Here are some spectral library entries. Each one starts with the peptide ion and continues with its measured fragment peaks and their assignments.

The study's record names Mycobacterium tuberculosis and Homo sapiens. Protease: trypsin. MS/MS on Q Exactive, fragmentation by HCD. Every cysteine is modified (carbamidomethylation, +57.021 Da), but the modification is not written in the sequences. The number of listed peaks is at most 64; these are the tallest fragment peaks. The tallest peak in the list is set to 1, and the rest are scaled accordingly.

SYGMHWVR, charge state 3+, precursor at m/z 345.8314
103.054;0.055
104.053;0.116 [imm M]
110.071;0.913 [imm H]
112.087;0.072 [imm R-NH3]
113.071;0.393
116.071;0.069
119.049;0.078
120.081;0.894
129.102;0.353
130.065;0.131
130.086;0.170
132.080;0.168
136.075;1.000 [imm Y]
143.117;0.084
147.112;0.247
157.133;0.053
158.092;0.115 [y1-NH3]
159.091;0.219 [imm W]
160.075;0.137
161.074;0.103
169.133;0.065
170.036;0.051
170.059;0.055
173.128;0.057
175.087;0.116
175.118;0.704 [y1]
177.102;0.363
178.086;0.274
187.144;0.097
199.180;0.062
215.138;0.378
217.136;0.068
223.107;0.904 [a2]
233.148;0.064
234.144;0.130
245.164;0.081
258.161;0.093
262.151;0.056
269.104;0.050 [internal MH]
272.134;0.337
274.187;0.268 [y2]
290.185;0.084
294.181;0.088
296.149;0.086 [internal HW-CO]
299.166;0.490 [y4++]
308.116;0.146
313.183;0.063
324.144;0.118 [internal HW]
326.126;0.115 [internal GMH]
329.156;0.147
358.208;0.079
375.234;0.295
375.678;0.056
376.178;0.072
393.196;0.090 [y6++]
393.698;0.110
443.239;0.056 [y3-NH3]
448.229;0.493
460.265;0.777 [y3]
476.224;0.609
488.318;0.141
597.324;0.317 [y4]
785.383;0.066 [y6]
786.388;0.070
Confidence: confident